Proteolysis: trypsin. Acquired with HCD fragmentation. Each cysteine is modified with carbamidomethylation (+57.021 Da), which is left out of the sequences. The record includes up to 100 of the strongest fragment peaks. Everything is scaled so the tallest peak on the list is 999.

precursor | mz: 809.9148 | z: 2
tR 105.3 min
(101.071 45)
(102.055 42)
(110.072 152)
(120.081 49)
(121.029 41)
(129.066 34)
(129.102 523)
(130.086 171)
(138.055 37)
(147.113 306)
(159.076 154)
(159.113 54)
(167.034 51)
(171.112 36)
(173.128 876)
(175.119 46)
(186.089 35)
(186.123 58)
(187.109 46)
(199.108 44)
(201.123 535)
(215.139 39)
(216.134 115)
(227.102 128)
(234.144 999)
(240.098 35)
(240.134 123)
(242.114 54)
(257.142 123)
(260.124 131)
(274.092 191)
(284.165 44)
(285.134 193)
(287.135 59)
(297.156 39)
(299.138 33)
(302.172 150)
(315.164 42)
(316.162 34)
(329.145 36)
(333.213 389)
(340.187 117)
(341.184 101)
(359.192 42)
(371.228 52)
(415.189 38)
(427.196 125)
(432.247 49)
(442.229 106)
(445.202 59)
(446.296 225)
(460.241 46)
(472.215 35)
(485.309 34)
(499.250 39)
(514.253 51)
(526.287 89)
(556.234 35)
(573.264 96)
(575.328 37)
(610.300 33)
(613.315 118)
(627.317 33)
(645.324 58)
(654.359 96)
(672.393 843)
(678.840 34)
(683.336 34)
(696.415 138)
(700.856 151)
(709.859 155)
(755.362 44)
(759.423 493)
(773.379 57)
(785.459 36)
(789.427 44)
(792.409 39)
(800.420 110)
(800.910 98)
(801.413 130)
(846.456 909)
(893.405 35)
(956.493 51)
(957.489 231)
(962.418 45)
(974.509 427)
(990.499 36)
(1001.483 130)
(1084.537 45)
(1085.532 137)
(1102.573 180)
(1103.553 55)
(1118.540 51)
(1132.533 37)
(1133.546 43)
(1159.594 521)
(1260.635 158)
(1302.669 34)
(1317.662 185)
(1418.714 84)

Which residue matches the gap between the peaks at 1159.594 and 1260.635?
The gap is 101.041, which matches threonine (T), residue mass 101.048.

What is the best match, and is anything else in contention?
SITGTGQQSSPELVSK (high, 99%)

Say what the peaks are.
[(101.071, "imm Q"), (102.055, "imm E"), (129.102, "y1-H2O"), (130.086, "y1-NH3"), (147.113, "y1"), (159.076, "TG internal"), (159.113, "VS-CO internal"), (173.128, "a2"), (186.089, "GQ internal"), (187.109, "VS internal"), (199.108, "PE-CO internal"), (201.123, "b2"), (215.139, "IT internal"), (216.134, "y2-H2O"), (227.102, "PE internal"), (234.144, "y2"), (242.114, "TGT-H2O internal"), (260.124, "TGT internal"), (287.135, "TGQ internal"), (302.172, "b3"), (333.213, "y3"), (340.187, "PEL internal"), (341.184, "b4-H2O"), (359.192, "b4"), (432.247, "a5"), (442.229, "b5-H2O"), (446.296, "y4"), (460.241, "b5"), (499.250, "b6-H2O"), (526.287, "PELVS internal"), (645.324, "b7"), (672.393, "y6"), (700.856, "y14-H2O^2"), (709.859, "y14^2"), (755.362, "b8-H2O"), (759.423, "y7"), (773.379, "b8"), (800.910, "prec-H2O^2"), (801.413, "prec-H2O^2 M+1"), (846.456, "y8"), (957.489, "y9-NH3"), (974.509, "y9"), (1102.573, "y10"), (1159.594, "y11"), (1260.635, "y12"), (1317.662, "y13"), (1418.714, "y14")]